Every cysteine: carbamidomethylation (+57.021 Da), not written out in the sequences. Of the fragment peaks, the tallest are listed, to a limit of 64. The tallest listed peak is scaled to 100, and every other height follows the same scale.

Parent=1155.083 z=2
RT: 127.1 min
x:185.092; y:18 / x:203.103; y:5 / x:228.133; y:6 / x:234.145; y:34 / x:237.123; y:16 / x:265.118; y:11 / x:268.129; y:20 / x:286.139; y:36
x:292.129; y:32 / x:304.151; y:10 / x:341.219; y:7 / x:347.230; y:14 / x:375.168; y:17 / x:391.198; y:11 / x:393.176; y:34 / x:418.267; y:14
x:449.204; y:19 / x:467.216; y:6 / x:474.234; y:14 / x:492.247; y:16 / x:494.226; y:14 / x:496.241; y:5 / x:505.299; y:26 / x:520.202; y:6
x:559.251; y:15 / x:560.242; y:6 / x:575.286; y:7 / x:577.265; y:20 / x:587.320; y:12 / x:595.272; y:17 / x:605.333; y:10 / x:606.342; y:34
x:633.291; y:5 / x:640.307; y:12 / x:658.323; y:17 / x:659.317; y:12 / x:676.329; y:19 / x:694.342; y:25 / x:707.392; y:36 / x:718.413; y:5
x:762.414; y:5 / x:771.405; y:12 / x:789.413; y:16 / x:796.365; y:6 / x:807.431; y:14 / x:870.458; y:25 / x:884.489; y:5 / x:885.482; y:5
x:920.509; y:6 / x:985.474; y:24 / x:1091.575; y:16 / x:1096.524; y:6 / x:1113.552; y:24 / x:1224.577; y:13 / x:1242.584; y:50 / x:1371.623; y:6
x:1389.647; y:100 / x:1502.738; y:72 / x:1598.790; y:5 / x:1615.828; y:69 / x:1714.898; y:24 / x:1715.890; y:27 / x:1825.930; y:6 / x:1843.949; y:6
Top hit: TTTYQVLLFEQDYTTSAISK [99%]
Calculated mass: 2308.1475 Da
Matched intensity: 83%
Bonds covered: 17 of 19
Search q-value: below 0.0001
Species: Bdellovibrio bacteriovorus
Stretches of unproven order: S19-K20
Ions assigned: b2-H2O at 185.09, b2 at 203.10, internal QV at 228.13, y2 at 234.15, internal TY-CO at 237.12, internal TY at 265.12, b3-H2O at 286.14, internal YQ at 292.13, b3 at 304.15, internal QVL at 341.22, y3 at 347.23, internal TYQ-H2O at 375.17, internal YQV at 391.20, internal TYQ at 393.18, y4 at 418.27, b4-H2O at 449.20, b4 at 467.22, internal TYQV at 492.25, internal TTYQ at 494.23, y5 at 505.30, internal FEQD at 520.20, b5-H2O at 577.27, b5 at 595.27, y6 at 606.34, b6-H2O at 676.33, b6 at 694.34, y7 at 707.39, b7-H2O at 789.41, b7 at 807.43, y8 at 870.46, b8 at 920.51, y9 at 985.47, y10-NH3 at 1096.52, y10 at 1113.55, y11-H2O at 1224.58, y11 at 1242.58, y12 at 1389.65, y13 at 1502.74, y14-NH3 at 1598.79, y14 at 1615.83, y15 at 1714.90, y15 isotope at 1715.89, y16-NH3 at 1825.93

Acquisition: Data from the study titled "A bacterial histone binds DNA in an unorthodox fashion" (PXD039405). Experimental condition: organism: Bdellovibrio bacteriovorus; material: cells; extract: whole cell extract; method: Q Exactive, HCD, 120 min gradient. Digest: trypsin. Precursor fragmentation: HCD.